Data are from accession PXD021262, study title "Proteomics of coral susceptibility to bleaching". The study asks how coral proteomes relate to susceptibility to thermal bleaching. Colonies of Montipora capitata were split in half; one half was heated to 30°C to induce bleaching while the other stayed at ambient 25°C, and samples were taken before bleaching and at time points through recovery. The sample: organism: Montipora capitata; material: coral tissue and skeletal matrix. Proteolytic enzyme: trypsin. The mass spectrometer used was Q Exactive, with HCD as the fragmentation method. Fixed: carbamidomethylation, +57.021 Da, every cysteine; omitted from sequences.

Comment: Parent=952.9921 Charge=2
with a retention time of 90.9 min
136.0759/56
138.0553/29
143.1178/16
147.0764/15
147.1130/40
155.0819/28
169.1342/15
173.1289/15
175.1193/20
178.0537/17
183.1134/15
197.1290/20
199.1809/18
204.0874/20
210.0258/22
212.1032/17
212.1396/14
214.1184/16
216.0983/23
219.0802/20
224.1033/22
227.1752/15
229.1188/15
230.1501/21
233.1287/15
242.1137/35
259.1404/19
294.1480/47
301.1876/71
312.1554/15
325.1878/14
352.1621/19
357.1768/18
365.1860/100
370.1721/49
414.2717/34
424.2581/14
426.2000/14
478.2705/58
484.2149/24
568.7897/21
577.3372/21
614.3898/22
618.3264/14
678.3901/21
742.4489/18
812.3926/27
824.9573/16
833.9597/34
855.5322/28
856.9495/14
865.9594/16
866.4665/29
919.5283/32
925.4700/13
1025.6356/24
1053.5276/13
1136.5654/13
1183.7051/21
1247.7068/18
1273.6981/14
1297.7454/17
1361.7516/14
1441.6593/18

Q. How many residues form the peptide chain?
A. Length: 19 residues.

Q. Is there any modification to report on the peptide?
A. Yes, this peptide carries oxidation on M18.

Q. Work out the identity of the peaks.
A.
147.1130,y1 +K
294.1480,y2 +M[Oxidation]
365.1860,y3 +A
478.2705,y4 +I
577.3372,y5 +V
678.3901,y6 +T
919.5283,y8 +LQ
1247.7068,y12
1361.7516,y13 +N
865.9594,y17(2+)
230.1501,y2-CH4SO
301.1876,y3-CH4SO
414.2717,y4-CH4SO
614.3898,y6-CH4SO
742.4489,y7-CH4SO
855.5322,y8-CH4SO
1025.6356,y10-CH4SO
1183.7051,y12-CH4SO
1297.7454,y13-CH4SO
833.9597,y17-CH4SO(2+)
856.9495,y17-H2O(2+)
147.0764,a2
216.0983,internal-GTG
224.1033,internal-SPG-H2O
242.1137,internal-SPG
370.1721,internal-PGSQ
484.2149,internal-PGSQN
866.4665,y17(2+) M+1

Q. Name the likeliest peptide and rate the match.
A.
1. SSPGSQNGTGLLQTVIAM[Oxidation]K (99%)

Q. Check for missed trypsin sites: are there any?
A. No.

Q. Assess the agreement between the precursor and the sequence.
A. The deviation from the calculated m/z of 952.9909 is +1.2 ppm.

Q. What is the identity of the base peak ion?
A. Assignment for m/z 365.1860: y3, i.e. the last 3 residues (AMK), charge 1+.

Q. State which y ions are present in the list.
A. y1, y2, y3, y4, y5, y6, y8, y12, y13 and y17.